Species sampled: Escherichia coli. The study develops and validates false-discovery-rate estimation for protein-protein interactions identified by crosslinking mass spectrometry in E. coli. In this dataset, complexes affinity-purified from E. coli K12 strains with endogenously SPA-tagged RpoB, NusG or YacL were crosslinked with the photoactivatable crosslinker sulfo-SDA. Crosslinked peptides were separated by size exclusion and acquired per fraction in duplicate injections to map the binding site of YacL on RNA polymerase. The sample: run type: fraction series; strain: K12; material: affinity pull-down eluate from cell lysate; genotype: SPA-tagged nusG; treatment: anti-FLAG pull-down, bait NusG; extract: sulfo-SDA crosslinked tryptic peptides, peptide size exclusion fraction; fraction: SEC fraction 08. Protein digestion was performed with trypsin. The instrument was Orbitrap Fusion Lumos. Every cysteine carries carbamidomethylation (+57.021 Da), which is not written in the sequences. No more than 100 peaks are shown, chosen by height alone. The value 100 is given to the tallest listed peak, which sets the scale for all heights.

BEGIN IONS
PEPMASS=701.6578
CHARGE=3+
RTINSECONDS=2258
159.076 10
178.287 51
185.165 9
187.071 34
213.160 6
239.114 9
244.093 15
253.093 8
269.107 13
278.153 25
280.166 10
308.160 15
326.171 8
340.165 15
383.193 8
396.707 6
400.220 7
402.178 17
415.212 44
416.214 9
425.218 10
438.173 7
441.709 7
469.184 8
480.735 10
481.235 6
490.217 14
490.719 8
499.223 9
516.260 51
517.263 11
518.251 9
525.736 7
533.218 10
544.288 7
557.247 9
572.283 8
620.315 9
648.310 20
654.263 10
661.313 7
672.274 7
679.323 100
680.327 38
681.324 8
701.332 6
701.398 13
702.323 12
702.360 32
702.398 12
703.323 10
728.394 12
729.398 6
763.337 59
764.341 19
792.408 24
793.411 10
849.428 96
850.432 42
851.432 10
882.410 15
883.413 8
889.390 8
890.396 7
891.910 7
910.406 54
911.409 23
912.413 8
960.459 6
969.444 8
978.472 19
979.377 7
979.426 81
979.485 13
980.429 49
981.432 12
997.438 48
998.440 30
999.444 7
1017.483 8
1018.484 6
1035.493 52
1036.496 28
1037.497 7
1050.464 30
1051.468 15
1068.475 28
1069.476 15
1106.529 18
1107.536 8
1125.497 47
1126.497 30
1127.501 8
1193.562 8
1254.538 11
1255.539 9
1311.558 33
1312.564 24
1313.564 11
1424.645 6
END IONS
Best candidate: [Gln->pyro-Glu]-QTLGQHDFSAGEGLYTHMK
ID confidence: 0.99
Alternative assignments: -
Modifications: cyclisation to pyroglutamate on the N-terminus
Calculated mass: 2101.9527 Da
Matched intensity: 85%
Cleavages seen: 14 of 18
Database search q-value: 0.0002
Protein match: Aspartate--ammonia ligase (asnA, P63624)
Residues the ladder does not order: Q1-L3, Q5-H6, M18-K19
Fragment ions:
159.08  internal-SA
187.07  internal-GE
239.11  internal-TH
244.09  internal-GEG
253.09  internal-HD
269.11  internal-HM
278.15  y2
308.16  b3-H2O
326.17  b3
340.17  y5²⁺
383.19  b4
396.71  y6²⁺
400.22  internal-TLGQ
402.18  internal-YTH
415.21  y3
416.21  y3 isotope
425.22  y7²⁺
438.17  internal-GQHD
480.74  y8-H2O²⁺
481.24  y8-H2O²⁺ isotope
490.22  b9-H2O²⁺
490.72  b9-H2O²⁺ isotope
499.22  b9²⁺
516.26  y4
517.26  y4 isotope
518.25  y9²⁺
525.74  b10-H2O²⁺
533.22  internal-YTHM
620.32  a6
648.31  b6
661.31  y5-H2O
679.32  y5
680.33  y5 isotope
763.34  b7
764.34  b7 isotope
792.41  y6
793.41  y6 isotope
849.43  y7
850.43  y7 isotope
851.43  y7 2nd isotope
882.41  a8
883.41  a8 isotope
910.41  b8
911.41  b8 isotope
912.41  b8 2nd isotope
960.46  y8-H2O
969.44  a9
978.47  y8
979.43  b9-H2O
980.43  b9-H2O isotope
981.43  b9-H2O 2nd isotope
997.44  b9
998.44  b9 isotope
999.44  b9 2nd isotope
1017.48  y9-H2O
1018.48  y9-H2O isotope
1035.49  y9
1036.50  y9 isotope
1037.50  y9 2nd isotope
1050.46  b10-H2O
1051.47  b10-H2O isotope
1068.48  b10
1069.48  b10 isotope
1106.53  y10
1107.54  y10 isotope
1125.50  b11
1126.50  b11 isotope
1127.50  b11 2nd isotope
1193.56  y11
1254.54  b12
1255.54  b12 isotope
1311.56  b13
1312.56  b13 isotope
1313.56  b13 2nd isotope
1424.65  b14